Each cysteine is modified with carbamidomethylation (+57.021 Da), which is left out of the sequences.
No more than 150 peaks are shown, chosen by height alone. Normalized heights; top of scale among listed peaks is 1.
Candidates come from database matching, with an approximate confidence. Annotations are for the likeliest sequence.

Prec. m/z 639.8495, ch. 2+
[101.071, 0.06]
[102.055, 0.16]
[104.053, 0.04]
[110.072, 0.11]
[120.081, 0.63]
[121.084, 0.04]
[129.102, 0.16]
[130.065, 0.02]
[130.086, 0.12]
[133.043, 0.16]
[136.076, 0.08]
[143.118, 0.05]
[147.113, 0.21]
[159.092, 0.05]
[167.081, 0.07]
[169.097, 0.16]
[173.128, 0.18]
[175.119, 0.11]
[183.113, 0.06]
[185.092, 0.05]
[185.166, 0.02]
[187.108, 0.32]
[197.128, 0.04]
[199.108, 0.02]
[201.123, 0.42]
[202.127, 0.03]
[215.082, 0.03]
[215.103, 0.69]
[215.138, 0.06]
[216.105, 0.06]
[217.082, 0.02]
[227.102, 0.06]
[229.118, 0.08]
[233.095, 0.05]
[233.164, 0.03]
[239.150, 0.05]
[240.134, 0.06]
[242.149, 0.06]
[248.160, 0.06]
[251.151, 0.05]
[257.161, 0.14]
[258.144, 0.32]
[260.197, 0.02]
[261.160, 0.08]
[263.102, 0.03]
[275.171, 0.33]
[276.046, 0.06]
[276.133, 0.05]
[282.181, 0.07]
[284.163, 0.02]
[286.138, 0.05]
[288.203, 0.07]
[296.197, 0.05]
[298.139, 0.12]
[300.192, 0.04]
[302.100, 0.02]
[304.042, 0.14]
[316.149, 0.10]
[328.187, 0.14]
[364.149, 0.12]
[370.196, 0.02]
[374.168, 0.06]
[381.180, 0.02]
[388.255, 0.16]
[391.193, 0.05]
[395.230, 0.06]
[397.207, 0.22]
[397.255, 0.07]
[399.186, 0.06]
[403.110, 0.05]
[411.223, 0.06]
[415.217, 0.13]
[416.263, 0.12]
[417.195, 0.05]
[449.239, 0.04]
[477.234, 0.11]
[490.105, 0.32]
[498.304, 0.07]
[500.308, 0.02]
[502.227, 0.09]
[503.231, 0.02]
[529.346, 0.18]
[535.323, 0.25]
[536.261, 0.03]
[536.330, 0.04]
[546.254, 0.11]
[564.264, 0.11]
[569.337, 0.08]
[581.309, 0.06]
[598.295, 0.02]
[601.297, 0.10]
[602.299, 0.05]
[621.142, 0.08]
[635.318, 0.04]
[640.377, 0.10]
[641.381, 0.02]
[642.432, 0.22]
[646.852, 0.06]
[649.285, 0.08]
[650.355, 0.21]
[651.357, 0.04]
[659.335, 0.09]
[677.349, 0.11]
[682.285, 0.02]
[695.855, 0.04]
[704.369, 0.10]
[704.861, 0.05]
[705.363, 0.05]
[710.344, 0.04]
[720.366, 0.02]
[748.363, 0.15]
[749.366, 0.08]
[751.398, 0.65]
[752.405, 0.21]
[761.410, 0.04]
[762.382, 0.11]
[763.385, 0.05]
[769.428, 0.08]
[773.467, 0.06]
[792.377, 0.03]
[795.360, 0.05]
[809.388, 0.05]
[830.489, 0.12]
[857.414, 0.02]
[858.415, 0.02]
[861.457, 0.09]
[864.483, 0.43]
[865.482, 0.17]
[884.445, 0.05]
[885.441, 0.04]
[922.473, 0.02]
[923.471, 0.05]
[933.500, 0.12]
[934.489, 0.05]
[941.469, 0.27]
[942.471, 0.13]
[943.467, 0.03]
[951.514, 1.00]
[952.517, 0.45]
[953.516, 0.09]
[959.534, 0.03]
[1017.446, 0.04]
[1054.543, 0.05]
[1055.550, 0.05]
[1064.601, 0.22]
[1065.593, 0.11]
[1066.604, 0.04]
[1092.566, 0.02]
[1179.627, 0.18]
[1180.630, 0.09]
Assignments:
* 147.113 = y1 +K
* 275.171 = y2 +Q
* 388.255 = y3 +I
* 535.323 = y4 +F
* 650.355 = y5 +D
* 751.398 = y6 +T
* 864.483 = y7 +L
* 951.514 = y8 +S
* 1064.601 = y9 +I
* 1179.627 = y10 +D
* 215.103 = b2 +VD
* 328.187 = b3 +I
* 415.217 = b4 +S
* 129.102 = y1-18
* 130.086 = y1-17
* 257.161 = y2-18
* 258.144 = y2-17
* 933.500 = y8-18
* 934.489 = y8-17
* 581.309 = y10-18^2+
* 397.207 = b4-18
* 187.108 = a2
* 300.192 = a3
* 173.128 = int(IS-28)
* 183.113 = int(IS-18)
* 197.128 = int(LT-18)
* 201.123 = int(IS)
* 215.138 = int(LT)
* 217.082 = int(TD)
* 229.118 = int(DI)
* 233.164 = int(FI-28)
* 242.149 = int(IQ)
* 261.160 = int(FI)
* 263.102 = int(DF)
* 298.139 = int(DIS-18)
* 316.149 = int(DIS)
* 364.149 = int(TDF)
* 417.195 = int(SLTD)
* 477.234 = int(LTDF)
* 101.071 = immonium Q
* 120.081 = immonium F
* 121.084 = immonium F isotope
* 202.127 = int(IS) isotope
* 216.105 = b2 isotope
* 536.330 = y4 isotope
* 651.357 = y5 isotope
* 752.405 = y6 isotope
* 865.482 = y7 isotope
* 952.517 = y8 isotope
* 953.516 = y8 2nd isotope
* 1180.630 = y10 isotope
Best match: VDISLTDFIQK
Confidence: 0.99
Mass error: -1.8 ppm
Organism: Homo sapiens
Measured neutral mass: 1277.684 Da
Order not fixed by the main ion series: none

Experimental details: Derived from Homo sapiens. Recorded for this sample: run type: fraction series; strain: Hep3B; material: cells; health: hepatocellular carcinoma; method: Q Exactive, data-dependent LC-MS/MS; fraction: fraction 10. The fragments were produced by HCD.